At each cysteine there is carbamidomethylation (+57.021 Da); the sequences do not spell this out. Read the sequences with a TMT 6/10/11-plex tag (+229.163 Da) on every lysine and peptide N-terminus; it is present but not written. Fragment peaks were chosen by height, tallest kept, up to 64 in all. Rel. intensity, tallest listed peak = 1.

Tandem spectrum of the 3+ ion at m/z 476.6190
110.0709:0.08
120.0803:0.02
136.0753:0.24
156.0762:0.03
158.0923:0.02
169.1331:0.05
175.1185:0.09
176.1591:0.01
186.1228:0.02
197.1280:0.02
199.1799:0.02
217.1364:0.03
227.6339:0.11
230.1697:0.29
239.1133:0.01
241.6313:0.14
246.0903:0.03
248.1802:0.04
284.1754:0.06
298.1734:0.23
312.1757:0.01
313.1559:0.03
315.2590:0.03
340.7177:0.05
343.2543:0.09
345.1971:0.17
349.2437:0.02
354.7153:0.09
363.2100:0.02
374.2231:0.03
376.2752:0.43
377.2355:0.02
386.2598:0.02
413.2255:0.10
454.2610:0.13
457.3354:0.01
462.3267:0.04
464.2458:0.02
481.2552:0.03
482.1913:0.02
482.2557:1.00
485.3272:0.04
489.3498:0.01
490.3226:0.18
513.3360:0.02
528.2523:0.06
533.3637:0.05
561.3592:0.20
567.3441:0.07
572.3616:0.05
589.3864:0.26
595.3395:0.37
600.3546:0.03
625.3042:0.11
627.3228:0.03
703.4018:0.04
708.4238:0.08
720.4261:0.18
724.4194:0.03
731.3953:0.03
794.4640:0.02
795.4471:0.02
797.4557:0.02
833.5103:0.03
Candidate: DHLLMNVK (confidence 99%)
Formula: C58[13C]8H112N14[15N]2O16S; Precursor mass error: -1.4 ppm; Matched intensity: 64%; Cleavages seen: 6 of 7; Order not shown by the fragments: N6-V7
Peak assignments:
110.0709 Imm-H
230.1697 tag ion
241.6313 b2++
246.0903 int MN
298.1734 b3++
345.1971 b1
354.7153 b4++
376.2752 y1
454.2610 a2
457.3354 y2-H2O
464.2458 b2-H2O
482.2557 b2
567.3441 a3
572.3616 y3-NH3
589.3864 y3
595.3395 b3
703.4018 y4-NH3
708.4238 b4
720.4261 y4
833.5103 y5

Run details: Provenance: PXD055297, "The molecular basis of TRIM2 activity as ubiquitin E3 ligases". Organisms in this study: Homo sapiens and Mus musculus. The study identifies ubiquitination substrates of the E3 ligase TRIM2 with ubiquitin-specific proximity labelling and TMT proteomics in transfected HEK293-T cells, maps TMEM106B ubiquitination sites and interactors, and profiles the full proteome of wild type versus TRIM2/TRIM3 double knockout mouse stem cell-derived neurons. The proteins were cleaved with trypsin. These are HCD spectra.